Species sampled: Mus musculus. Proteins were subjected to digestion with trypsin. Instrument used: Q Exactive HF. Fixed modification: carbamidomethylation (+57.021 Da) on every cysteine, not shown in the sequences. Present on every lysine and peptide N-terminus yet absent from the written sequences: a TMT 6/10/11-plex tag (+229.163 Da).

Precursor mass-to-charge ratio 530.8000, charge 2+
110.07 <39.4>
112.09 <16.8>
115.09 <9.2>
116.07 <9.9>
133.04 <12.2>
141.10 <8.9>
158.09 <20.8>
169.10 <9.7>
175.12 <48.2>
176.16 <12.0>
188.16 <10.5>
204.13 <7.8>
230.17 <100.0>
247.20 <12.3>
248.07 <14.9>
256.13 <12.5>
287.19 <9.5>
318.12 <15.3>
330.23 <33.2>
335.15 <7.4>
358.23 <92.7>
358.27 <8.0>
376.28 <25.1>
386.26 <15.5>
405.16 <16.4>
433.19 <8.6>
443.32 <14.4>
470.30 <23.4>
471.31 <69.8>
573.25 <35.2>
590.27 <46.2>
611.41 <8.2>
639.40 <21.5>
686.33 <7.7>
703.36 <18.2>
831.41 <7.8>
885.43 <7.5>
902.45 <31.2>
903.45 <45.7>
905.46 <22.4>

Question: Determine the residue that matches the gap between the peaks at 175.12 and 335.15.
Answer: The observed gap, 160.03, agrees with the residue mass of cysteine (C) with carbamidomethylation, 160.03.

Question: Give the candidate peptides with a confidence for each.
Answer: QLPASCR
Certainty: very likely, 90%
Not ruled out: none

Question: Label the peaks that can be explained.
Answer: R-NH3 immonium at 112.09; C(cam) immonium at 133.04; int(PA-CO) at 141.10; y1-NH3+ at 158.09; int(PA) at 169.10; y1+ at 175.12; cleaved tag at 230.17; int(SC) at 248.07; int(PAS) at 256.13; y2-NH3+ at 318.12; a1+ at 330.23; y2+ at 335.15; b1+ at 358.23; y3-NH3+ at 405.16; a2+ at 443.32; b2+ at 471.31; y5-NH3+ at 573.25; y5+ at 590.27; a4+ at 611.41; b4+ at 639.40; y6-NH3+ at 686.33; y6+ at 703.36

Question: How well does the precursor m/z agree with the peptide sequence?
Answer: Referenced to the computed m/z of 530.7922, the error is +14.7 ppm.

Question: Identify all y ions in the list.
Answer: y1, y2, y5 and y6.

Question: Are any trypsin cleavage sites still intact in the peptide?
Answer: None were missed.

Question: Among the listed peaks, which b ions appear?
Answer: b1, b2 and b4.